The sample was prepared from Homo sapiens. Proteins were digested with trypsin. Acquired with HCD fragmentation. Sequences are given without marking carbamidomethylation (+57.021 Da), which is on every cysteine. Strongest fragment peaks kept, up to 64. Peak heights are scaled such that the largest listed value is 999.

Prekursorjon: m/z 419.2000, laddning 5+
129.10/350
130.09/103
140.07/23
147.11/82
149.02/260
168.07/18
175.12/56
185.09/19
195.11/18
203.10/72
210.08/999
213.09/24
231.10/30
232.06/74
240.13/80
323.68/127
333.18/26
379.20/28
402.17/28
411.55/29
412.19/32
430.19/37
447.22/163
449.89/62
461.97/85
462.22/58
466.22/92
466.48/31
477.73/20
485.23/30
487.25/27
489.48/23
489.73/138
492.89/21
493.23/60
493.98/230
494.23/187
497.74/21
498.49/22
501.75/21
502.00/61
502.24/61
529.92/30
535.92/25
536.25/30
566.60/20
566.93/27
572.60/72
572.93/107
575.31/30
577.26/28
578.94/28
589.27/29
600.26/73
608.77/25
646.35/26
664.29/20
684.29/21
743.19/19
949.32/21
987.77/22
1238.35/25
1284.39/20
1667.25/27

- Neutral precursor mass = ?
  2090.964 Da = 5 × (m/z − 1.00728).

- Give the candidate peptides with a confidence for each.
  1. TEKQEEDRATEEAKNGEK [0.99]

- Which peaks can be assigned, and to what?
  129.10 = y1-H2O, 494.23 = y9-H2O^2+, 447.22 = y4, 323.68 = y6^2+, 130.09 = y1-NH3, 147.11 = y1, 203.10 = a2, 449.89 = y12^3+, 430.19 = y4-NH3, 575.31 = y5, 231.10 = b2, 536.25 = y14^3+ isotope, 411.55 = y11^3+, 379.20 = y7-H2O^2+, 487.25 = b4, 333.18 = y3, 646.35 = y6, 535.92 = y14^3+, 213.09 = b2-H2O

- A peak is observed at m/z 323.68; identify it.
  The signal at m/z 323.68 is annotated y6^2+: the last 6 residues (AKNGEK), charge 2+.

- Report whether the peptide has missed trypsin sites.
  Yes; the enzyme missed 3, after K3, R8 and K14.